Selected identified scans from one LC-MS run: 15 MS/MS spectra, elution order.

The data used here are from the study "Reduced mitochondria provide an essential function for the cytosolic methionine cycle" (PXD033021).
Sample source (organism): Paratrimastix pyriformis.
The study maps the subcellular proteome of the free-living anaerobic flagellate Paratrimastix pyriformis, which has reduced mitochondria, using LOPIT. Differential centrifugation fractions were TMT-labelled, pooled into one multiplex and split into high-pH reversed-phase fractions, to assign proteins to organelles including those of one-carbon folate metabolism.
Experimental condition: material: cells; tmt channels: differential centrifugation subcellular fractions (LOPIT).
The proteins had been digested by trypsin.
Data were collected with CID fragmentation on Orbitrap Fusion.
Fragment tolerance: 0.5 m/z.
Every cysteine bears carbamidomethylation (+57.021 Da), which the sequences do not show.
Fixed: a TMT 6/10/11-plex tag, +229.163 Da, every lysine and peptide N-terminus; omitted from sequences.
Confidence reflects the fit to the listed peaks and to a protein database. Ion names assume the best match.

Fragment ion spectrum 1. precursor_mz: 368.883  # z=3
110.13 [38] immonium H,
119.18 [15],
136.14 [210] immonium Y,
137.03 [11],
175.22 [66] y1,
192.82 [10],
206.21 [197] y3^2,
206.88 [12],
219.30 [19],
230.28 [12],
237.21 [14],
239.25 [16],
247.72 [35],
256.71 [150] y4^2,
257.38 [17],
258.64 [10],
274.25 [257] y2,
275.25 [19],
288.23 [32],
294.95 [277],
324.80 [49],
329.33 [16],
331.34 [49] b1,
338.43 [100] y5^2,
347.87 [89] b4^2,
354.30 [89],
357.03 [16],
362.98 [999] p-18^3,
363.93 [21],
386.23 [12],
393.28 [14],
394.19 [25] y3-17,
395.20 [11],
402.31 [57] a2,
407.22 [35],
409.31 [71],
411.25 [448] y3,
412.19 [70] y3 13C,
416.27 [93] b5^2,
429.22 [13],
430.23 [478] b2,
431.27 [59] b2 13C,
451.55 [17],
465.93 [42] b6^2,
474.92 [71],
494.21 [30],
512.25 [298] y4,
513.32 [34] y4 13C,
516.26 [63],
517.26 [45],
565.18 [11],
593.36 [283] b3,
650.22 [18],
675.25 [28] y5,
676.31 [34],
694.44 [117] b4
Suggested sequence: TVYTHVR (99%)
Bond coverage: 6 of 6; Neutral mass: 1103.627 Da

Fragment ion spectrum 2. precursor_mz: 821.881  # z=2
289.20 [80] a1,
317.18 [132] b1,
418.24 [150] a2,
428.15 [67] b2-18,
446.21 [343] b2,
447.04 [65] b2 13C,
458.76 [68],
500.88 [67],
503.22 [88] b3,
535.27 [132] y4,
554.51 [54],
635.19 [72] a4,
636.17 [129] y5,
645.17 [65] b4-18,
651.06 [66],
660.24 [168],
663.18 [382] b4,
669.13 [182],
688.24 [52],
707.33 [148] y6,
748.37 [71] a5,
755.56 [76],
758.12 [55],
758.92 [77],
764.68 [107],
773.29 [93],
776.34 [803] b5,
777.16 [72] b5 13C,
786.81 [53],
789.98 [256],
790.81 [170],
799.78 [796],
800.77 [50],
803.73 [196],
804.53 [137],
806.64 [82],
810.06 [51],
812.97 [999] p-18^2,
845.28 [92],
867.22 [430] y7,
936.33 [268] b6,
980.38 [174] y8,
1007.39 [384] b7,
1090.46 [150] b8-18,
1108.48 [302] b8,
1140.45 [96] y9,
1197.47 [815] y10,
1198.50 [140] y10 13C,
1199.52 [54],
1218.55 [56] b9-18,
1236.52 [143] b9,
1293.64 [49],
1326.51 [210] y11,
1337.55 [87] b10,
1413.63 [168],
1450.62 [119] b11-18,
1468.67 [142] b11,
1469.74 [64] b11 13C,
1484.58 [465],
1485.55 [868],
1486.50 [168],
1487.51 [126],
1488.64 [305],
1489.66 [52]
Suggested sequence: SEGCICATQTMR (99%)
Bond coverage: 11 of 11; Neutral mass: 1641.747 Da

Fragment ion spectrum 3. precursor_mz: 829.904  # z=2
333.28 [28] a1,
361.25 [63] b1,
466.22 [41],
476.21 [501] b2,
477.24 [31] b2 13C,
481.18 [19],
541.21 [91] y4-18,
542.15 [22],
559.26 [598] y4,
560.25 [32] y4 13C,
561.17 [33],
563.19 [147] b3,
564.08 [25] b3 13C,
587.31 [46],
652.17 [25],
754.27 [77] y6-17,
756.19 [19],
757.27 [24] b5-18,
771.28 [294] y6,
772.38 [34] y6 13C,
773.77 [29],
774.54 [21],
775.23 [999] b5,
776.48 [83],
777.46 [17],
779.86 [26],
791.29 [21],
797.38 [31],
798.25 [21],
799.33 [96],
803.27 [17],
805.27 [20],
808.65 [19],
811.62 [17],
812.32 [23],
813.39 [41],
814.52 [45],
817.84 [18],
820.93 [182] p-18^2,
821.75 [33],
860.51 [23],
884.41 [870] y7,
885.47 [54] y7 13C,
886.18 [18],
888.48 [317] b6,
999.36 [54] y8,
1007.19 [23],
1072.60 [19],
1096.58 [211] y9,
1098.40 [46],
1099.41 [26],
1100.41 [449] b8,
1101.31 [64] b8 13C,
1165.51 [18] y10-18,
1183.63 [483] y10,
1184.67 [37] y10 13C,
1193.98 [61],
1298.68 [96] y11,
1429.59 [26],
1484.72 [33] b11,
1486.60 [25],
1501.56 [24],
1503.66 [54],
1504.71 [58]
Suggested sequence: MDSPDIPDQQQR (99%)
Bond coverage: 8 of 11; Neutral mass: 1657.793 Da

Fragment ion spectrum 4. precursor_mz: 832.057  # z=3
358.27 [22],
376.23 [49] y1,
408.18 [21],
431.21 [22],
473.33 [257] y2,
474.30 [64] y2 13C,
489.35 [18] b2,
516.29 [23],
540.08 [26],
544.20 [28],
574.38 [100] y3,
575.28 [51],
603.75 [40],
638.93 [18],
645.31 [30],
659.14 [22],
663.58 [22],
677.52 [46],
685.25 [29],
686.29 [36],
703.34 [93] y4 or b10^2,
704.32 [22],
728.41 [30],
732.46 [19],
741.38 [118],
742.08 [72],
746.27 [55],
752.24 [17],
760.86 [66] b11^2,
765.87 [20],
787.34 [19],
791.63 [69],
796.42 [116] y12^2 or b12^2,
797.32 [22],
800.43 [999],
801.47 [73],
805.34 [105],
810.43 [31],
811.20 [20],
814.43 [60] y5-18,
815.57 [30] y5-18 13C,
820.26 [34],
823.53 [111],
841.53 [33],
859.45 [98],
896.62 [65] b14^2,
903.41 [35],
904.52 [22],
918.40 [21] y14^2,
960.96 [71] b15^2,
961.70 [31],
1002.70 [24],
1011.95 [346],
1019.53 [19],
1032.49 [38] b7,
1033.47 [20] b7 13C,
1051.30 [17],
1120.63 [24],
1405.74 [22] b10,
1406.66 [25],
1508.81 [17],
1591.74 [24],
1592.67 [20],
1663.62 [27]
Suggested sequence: QMGLDEEDEEDAAEETPK (99%)
Bond coverage: 9 of 17; Neutral mass: 2493.149 Da

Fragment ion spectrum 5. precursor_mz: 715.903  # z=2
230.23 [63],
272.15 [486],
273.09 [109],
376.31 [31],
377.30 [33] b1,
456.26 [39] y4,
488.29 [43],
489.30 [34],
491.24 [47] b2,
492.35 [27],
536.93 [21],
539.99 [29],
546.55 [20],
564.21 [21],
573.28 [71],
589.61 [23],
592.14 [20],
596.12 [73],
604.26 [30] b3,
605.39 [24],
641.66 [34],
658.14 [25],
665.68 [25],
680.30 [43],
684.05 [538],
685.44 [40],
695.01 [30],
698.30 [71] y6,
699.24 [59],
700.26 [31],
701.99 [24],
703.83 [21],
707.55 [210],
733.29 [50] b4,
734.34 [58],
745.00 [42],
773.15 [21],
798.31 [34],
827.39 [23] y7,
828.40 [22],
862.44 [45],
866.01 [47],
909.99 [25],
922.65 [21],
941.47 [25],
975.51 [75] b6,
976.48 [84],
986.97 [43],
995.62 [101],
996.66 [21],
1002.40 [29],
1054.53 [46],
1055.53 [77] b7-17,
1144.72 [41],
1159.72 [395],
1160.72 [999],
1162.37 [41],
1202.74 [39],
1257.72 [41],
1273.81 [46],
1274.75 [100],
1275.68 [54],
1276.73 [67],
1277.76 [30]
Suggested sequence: FNLEQNPALR (90%)
Bond coverage: 5 of 9; Neutral mass: 1429.791 Da

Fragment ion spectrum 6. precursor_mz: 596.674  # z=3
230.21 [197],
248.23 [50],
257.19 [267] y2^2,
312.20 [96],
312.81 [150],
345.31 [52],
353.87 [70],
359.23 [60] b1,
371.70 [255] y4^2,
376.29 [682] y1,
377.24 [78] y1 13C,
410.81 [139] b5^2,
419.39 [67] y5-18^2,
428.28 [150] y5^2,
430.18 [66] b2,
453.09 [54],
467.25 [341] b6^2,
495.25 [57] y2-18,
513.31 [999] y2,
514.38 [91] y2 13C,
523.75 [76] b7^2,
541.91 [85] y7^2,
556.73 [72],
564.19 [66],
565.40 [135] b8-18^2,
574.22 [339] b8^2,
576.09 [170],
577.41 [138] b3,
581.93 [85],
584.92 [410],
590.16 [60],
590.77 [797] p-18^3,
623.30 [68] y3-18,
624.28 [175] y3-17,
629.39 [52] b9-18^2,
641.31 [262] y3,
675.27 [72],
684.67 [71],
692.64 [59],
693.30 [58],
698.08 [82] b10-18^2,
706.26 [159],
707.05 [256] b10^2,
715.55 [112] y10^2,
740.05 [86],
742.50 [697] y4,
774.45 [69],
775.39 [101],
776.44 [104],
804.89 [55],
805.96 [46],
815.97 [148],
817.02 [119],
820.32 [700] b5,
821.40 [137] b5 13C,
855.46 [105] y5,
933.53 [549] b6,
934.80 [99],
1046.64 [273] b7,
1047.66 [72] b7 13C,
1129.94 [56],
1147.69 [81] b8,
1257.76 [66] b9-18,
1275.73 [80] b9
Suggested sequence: EAFENLLTQHK (99%)
Bond coverage: 10 of 10; Neutral mass: 1787.000 Da

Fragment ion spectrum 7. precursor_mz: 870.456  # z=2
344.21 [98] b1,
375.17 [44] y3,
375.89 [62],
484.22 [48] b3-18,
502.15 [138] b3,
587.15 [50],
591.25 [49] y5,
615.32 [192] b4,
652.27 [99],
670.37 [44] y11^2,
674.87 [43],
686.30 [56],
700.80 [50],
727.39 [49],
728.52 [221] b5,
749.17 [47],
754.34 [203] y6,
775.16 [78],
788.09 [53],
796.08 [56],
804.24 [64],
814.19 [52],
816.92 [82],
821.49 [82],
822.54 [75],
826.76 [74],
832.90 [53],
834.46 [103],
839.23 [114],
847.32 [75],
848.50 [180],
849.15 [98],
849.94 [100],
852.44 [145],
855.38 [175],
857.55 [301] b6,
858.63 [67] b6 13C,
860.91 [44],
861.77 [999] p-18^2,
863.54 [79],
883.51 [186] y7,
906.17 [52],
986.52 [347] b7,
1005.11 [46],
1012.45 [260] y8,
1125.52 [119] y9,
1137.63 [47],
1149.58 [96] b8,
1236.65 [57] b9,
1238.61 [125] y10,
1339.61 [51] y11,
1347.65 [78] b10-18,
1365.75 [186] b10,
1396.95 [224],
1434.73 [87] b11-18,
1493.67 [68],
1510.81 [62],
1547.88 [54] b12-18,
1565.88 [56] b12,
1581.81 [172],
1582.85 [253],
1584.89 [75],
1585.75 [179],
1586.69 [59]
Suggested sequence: NGTLIEEYSESIR (99%)
Bond coverage: 11 of 12; Neutral mass: 1738.897 Da

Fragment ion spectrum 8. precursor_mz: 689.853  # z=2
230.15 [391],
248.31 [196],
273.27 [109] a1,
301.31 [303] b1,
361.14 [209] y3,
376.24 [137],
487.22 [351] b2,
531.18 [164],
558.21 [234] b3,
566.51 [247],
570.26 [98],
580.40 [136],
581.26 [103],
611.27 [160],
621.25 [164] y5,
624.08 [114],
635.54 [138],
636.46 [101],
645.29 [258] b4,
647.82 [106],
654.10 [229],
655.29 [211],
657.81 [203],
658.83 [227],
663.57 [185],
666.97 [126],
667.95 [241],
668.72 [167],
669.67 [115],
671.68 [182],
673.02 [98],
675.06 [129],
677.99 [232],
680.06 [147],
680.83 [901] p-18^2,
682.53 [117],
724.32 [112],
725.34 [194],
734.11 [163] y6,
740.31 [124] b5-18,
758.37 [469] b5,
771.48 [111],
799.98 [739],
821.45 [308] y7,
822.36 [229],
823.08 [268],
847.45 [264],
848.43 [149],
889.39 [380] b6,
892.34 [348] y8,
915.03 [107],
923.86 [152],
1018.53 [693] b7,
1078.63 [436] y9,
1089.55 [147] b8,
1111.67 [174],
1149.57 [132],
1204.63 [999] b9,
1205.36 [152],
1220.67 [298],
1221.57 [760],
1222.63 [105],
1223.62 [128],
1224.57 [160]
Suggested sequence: AWASLMEADR (99%)
Bond coverage: 9 of 9; Neutral mass: 1377.691 Da

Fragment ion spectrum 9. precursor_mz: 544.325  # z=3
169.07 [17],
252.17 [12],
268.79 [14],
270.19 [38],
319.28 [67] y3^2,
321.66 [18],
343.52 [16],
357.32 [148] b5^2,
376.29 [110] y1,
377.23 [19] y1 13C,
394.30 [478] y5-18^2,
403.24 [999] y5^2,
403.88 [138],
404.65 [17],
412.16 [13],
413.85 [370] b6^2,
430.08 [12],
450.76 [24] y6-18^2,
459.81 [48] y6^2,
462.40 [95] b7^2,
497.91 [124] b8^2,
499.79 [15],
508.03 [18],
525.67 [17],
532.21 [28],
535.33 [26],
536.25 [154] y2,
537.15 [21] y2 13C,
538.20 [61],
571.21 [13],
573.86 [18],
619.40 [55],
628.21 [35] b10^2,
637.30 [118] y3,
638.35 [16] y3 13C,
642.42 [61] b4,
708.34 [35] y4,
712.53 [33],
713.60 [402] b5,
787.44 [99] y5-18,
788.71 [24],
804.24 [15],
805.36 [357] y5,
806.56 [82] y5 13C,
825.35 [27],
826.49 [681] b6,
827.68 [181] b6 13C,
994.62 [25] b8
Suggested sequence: DLLAALPATCK (99%)
Bond coverage: 7 of 10; Neutral mass: 1629.953 Da

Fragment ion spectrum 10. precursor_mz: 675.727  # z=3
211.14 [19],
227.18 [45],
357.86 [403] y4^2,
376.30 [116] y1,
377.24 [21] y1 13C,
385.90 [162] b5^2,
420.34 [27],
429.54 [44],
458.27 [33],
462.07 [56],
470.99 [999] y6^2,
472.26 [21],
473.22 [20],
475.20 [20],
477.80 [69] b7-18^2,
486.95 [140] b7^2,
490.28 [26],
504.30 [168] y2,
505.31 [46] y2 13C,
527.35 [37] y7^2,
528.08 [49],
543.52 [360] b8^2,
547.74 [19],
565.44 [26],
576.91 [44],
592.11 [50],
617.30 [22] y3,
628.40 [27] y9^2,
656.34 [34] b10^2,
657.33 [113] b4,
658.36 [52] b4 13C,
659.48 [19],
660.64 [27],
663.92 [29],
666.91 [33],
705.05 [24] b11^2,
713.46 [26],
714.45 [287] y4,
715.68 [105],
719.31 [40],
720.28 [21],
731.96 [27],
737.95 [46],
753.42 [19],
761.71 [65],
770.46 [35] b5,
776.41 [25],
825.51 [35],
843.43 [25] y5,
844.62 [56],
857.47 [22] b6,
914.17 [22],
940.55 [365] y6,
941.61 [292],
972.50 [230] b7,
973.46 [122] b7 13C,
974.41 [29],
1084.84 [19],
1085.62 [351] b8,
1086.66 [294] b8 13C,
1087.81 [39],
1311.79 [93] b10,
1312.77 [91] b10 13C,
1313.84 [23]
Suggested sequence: GIQELSDLPEPIQK (99%)
Bond coverage: 10 of 13; Neutral mass: 2024.159 Da

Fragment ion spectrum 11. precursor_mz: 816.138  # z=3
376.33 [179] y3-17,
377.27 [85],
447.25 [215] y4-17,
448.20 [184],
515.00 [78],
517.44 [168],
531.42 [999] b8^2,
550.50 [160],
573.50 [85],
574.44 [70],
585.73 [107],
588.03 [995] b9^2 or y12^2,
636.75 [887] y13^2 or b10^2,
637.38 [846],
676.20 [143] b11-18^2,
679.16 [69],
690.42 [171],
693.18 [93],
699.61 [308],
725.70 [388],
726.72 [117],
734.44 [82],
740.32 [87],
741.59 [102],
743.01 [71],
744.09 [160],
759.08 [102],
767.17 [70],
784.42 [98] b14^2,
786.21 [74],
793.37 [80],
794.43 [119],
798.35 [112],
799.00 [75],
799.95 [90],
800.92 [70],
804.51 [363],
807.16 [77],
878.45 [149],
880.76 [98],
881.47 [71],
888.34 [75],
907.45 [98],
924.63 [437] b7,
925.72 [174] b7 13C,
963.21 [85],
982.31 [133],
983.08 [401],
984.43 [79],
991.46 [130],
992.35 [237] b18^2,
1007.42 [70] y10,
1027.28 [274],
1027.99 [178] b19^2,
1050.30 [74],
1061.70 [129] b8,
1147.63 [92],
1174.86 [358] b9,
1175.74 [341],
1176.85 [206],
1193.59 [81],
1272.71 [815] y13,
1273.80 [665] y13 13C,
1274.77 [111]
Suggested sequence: QLLGVALHLPPAGACAALAAFR (90%)
Bond coverage: 7 of 21; Neutral mass: 2445.392 Da

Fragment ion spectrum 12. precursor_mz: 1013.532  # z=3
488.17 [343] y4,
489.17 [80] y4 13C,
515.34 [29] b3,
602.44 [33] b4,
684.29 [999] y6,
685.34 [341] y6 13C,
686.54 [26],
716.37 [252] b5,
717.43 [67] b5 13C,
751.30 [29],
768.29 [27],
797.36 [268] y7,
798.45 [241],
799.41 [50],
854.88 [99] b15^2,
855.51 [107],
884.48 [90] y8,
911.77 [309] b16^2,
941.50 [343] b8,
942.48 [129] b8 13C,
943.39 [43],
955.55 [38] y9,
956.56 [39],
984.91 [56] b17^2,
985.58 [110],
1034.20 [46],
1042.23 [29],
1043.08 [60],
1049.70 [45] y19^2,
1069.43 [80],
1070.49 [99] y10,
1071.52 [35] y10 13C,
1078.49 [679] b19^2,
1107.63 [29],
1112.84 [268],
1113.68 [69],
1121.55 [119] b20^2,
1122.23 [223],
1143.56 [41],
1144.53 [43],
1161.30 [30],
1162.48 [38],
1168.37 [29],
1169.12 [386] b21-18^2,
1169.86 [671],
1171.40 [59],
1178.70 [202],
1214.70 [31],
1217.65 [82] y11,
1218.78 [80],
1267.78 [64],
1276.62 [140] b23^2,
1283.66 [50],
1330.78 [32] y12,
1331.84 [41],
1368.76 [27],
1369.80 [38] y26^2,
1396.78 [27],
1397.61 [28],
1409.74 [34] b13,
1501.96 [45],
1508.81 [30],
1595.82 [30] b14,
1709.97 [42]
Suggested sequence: ATLSNPGAPDGAQWLLFDASLPVPTDR (99%)
Bond coverage: 15 of 26; Neutral mass: 3037.574 Da

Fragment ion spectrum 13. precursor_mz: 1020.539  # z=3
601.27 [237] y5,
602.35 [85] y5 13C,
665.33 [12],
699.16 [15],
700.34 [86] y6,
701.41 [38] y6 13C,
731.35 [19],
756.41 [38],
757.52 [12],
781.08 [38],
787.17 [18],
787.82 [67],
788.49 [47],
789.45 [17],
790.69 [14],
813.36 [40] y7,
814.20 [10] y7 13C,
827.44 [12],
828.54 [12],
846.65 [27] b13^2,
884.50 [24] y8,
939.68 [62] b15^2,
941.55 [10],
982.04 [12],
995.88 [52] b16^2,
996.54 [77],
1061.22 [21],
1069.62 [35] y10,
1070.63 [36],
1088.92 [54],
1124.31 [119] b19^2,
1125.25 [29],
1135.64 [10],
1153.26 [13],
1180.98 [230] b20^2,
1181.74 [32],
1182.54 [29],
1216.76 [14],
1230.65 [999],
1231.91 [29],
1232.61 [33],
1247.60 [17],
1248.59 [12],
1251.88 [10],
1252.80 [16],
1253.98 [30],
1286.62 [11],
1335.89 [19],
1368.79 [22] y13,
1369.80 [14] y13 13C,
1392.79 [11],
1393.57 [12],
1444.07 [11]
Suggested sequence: GIHQPEEDWASVLGELGQALVPLDTR (90%)
Bond coverage: 7 of 25; Neutral mass: 3058.595 Da

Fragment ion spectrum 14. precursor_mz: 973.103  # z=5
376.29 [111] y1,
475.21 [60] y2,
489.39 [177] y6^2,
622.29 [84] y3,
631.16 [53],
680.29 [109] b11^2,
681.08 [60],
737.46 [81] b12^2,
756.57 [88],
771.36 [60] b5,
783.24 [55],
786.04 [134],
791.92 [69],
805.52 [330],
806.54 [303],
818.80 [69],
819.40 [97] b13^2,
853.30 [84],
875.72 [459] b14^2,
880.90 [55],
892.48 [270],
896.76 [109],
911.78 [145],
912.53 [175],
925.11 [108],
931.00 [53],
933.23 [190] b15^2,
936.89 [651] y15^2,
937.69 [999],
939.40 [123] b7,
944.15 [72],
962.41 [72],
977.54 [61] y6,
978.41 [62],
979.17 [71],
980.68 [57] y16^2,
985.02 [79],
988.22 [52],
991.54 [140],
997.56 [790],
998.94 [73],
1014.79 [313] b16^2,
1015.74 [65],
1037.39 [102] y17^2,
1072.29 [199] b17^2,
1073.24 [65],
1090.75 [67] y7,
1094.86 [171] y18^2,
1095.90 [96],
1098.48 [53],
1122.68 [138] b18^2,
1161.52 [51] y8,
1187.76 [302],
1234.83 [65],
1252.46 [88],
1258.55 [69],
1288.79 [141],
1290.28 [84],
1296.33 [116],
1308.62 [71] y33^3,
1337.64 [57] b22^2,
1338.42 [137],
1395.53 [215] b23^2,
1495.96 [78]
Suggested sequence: VLDVDAPHALVNYIDYDTESDVDLSPSTPVMVALPEEFVK (99%)
Bond coverage: 20 of 39; Neutral mass: 4860.479 Da

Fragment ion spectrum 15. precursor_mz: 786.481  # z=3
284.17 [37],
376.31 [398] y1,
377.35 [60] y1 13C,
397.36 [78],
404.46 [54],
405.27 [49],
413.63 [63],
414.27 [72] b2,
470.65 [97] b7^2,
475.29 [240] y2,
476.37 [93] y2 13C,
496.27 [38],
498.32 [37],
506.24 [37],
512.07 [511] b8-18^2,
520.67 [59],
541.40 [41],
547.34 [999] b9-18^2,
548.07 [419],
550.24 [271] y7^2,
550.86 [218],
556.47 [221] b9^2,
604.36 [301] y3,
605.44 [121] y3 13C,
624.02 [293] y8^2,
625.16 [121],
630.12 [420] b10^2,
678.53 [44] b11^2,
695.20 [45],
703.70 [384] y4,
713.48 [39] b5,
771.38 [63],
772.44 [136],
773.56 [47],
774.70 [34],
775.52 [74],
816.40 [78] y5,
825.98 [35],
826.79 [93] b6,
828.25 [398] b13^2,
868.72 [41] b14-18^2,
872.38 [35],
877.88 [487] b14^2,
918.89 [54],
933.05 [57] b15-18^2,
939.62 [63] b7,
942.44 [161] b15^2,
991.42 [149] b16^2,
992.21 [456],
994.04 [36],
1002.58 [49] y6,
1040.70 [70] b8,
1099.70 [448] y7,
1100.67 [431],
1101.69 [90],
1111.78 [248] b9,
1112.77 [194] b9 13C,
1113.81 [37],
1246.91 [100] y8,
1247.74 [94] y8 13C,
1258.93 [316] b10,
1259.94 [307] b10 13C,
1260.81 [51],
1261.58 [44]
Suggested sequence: ALPTTLLTAFPWLVEVK (99%)
Bond coverage: 13 of 16; Neutral mass: 2356.421 Da